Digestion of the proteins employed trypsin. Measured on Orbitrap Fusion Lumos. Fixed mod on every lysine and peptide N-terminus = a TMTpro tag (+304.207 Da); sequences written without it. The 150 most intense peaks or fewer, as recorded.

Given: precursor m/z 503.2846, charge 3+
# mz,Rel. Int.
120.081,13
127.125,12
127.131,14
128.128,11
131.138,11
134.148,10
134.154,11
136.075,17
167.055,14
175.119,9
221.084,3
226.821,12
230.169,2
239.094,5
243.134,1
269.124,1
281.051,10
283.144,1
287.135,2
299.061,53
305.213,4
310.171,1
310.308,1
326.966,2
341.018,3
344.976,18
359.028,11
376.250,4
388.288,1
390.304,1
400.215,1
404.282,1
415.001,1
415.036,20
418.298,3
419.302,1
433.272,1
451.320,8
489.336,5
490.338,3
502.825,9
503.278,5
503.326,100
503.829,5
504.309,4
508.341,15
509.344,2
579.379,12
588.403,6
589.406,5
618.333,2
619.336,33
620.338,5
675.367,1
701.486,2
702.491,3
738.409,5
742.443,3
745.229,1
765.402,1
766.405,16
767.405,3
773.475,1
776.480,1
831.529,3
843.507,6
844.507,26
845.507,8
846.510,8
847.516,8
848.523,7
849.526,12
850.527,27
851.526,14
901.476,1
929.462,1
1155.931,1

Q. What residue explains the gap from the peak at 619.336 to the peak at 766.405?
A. The spacing of 147.069 matches phenylalanine (F), whose residue mass is 147.068.

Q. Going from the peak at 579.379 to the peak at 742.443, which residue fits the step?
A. The gap equals 163.064 and corresponds to tyrosine (Y), which has a residue mass of 163.063.

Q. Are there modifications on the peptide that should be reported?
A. None to report.

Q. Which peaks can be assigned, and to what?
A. 120.08: immonium F, 127.13: tag reporter, 127.13: tag reporter, 128.13: tag reporter, 131.14: tag reporter, 134.15: tag reporter, 134.15: tag reporter, 136.08: immonium Y, 305.21: whole tag, 376.25: b1, 451.32: y1, 508.34: y2, 509.34: y2 13C, 579.38: y3, 619.34: b3, 620.34: b3 13C, 738.41: a4, 742.44: y4, 766.41: b4, 767.41: b4 13C, 901.48: a5, 929.46: b5

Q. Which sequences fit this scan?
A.
  AQDFYAGK (99%)

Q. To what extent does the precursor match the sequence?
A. Calc. m/z 503.2849, error -0.5 ppm.

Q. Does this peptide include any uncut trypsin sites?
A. No.

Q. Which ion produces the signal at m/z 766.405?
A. m/z 766.405 is assigned as b4, that is, the first 4 residues (AQDF), charge 1+.

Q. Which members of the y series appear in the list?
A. y1, y2, y3 and y4.